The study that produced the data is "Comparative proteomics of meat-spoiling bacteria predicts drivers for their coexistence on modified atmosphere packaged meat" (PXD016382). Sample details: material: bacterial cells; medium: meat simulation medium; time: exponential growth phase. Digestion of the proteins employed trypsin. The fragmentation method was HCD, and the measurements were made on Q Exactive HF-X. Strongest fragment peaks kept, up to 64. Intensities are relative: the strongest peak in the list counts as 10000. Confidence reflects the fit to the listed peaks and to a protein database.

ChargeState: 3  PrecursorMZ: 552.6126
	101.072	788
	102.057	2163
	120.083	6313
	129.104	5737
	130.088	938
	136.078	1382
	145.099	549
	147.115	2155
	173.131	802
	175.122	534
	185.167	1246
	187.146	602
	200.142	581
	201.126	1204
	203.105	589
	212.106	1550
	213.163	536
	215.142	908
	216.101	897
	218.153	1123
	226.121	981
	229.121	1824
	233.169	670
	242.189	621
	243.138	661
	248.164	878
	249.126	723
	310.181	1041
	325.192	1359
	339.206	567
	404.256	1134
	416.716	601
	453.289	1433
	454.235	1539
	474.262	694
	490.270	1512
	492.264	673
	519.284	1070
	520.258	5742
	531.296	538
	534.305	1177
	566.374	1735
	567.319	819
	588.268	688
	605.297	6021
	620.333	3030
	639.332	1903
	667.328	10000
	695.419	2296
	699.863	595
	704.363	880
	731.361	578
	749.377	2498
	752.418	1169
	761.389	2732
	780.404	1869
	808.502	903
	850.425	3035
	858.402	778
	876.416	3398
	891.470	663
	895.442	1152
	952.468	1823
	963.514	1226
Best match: RFSEFLDGVDNQTK (0.99)
Chemical formula: C72H110N20O25; Calculated mass: 1654.7951 Da; Error: +12.6 ppm; Explained intensity: 56%; Bonds covered: 9 of 13; Neutral mass: 1654.816 Da
Interpreted peaks: b5+ at 667.33, F immonium at 120.08, y5+ at 605.30, b4+ at 520.26, y1-H2O+ at 129.10, y8+ at 876.42, y7+ at 761.39, E immonium at 102.06, y1+ at 147.12, a5+ at 639.33, internal-LD at 229.12, b8+ at 952.47, y4+ at 490.27, internal-LD-CO at 201.13, b7+ at 895.44, y1-NH3+ at 130.09, y6+ at 704.36, y2+ at 248.16, Q immonium at 101.07, y8-H2O+ at 858.40, y5-NH3+ at 588.27, a4+ at 492.26